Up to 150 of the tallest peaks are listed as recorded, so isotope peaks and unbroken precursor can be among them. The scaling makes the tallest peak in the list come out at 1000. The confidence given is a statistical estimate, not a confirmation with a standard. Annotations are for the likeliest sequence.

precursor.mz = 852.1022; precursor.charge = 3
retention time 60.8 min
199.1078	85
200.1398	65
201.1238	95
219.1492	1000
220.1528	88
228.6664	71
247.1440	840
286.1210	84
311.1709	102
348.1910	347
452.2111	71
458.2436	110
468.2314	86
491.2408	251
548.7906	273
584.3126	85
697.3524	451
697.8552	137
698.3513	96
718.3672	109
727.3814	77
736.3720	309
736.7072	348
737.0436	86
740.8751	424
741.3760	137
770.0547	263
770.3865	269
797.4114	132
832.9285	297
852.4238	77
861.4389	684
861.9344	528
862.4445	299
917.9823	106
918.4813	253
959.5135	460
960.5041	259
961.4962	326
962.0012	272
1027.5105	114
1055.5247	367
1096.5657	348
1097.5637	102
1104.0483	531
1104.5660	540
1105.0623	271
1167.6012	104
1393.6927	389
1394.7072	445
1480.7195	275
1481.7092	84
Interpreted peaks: 491.2408 (y4), 718.3672 (y6), 959.5135 (y9), 1096.5657 (y10), 548.7906 (y10++), 1167.6012 (y11), 584.3126 (y11++), 1393.6927 (y13), 697.3524 (y13++), 1480.7195 (y14), 740.8751 (y14++), 797.4114 (y15++), 832.9285 (y16++), 861.4389 (y17++), 917.9823 (y18++), 1055.5247 (y21++), 1104.0483 (y22++), 736.3720 (y22+++), 770.0547 (y23+++), 247.1440 (b2), 348.1910 (b3), 961.4962 (b10), 219.1492 (a2), 199.1078 (internal TP), 201.1238 (internal VT), 286.1210 (internal PGM), 220.1528 (a2 iso1), 697.8552 (y13++ iso1), 698.3513 (y13++ iso2), 736.7072 (y22+++ iso1), 737.0436 (y22+++ iso2), 741.3760 (y14++ iso1), 770.3865 (y23+++ iso1), 861.9344 (y17++ iso1), 1097.5637 (y10 iso1), 1394.7072 (y13 iso1)
Likeliest peptide: FVTPGMSLGALSPEAHGALNIAMNR
Probability: 0.99
Modifications: none
Calculated mass: 2553.2832 Da
Error: +0.6 ppm
Bonds covered: 14 of 24
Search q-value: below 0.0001
From protein: Glutamate synthase [NADPH] large chain (gltB, A0A0H3CDU5)
Taxon: Caulobacter vibrioides
Neutral mass: 2553.285 Da

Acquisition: The sample was taken from Caulobacter vibrioides. Sample conditions: strain: NA1000 derivative; material: cells; extract: anti-FLAG co-immunoprecipitation after formaldehyde crosslinking. The proteins had been digested by trypsin. Spectra were recorded on Q Exactive Plus using HCD fragmentation.